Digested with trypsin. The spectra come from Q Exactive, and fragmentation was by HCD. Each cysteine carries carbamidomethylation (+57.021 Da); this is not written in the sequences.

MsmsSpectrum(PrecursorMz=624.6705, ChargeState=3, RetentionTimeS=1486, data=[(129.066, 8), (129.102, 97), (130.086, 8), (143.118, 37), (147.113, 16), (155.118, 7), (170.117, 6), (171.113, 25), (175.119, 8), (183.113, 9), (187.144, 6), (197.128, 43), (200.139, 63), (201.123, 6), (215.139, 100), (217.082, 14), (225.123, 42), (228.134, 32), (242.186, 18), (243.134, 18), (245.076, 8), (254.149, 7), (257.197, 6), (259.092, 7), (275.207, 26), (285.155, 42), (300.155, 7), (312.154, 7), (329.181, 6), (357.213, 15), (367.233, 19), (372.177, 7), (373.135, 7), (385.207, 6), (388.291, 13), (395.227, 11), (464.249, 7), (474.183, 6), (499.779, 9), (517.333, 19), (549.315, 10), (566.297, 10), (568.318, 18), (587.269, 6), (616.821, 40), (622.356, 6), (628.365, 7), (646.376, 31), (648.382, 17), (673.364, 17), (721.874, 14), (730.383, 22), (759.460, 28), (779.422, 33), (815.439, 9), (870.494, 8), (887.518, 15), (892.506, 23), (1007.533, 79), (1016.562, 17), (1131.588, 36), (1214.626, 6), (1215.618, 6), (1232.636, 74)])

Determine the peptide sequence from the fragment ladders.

Precursor m/z 624.6705, charge 3+, neutral mass 1870.990 Da.

Take water plus a proton (19.018) as the start and read the y series from the C-terminus:
y1 147.113: +128.095 = K
y2 275.207: +128.094 = K
y3 388.291: +113.084 = L/I
y4 517.333: +129.042 = E
y5 646.376: +129.043 = E
y6 759.460: +113.084 = L/I
y7 887.518: +128.058 = Q
y8 1016.562: +129.044 = E
y9 1131.588: +115.026 = D
y10 1232.636: +101.048 = T
From the last y ion to the whole peptide (MH+): 639.36 = an open gap

From a start of one proton (1.007), the b ions read from the N-terminal end:
b2 243.134: +242.127 = maybe E + L/I, or K + N; order not shown
b3 300.155: +57.021 = G

Joining the ladders at b 300.155 and y 1232.636: 340.21 = an open gap

Combined: <gap 242.127>G<gap 340.21>TDEQLEELKK. These steps give only the mass of each gap. Each L may be isoleucine.

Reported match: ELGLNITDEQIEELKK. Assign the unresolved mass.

Gap 242.127 -> EL (242.127)
Gap 340.21 -> LNI (340.211)
Peptide mass: 1870.989 Da (calculated).

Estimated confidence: 0.99
Fragment assignments:
y1-H2O: 129.10
y1-NH3: 130.09
int. LG-CO: 143.12
y1: 147.11
int. LG: 171.11
int. LN-CO: 200.14
a2: 215.14
int. TD: 217.08
b2-H2O: 225.12
int. LN: 228.13
b2: 243.13
int. DE: 245.08
y2-H2O: 257.20
int. EE: 259.09
y2: 275.21
int. GLN: 285.16
b3: 300.16
int. NIT: 329.18
int. IEE: 372.18
int. DEQ: 373.14
y3: 388.29
b4-H2O: 395.23
int. TDEQ: 474.18
y8-H2O^2: 499.78
y4: 517.33
y9^2: 566.30
y10^2: 616.82
b6-H2O: 622.36
y5-H2O: 628.37
y5: 646.38
y11^2: 673.36
y12-NH3^2: 721.87
y12^2: 730.38
y6: 759.46
y14^2: 815.44
y7-NH3: 870.49
y7: 887.52
y8: 1016.56
y9: 1131.59
y10-H2O: 1214.63
y10-NH3: 1215.62
y10: 1232.64
Likely interfering peptide: LKDIMVNIFR [z=2] - y1 175.12, b2 242.19, b3 357.21, y4 549.32, y5 648.38, y6 779.42, y7 892.51, y8 1007.53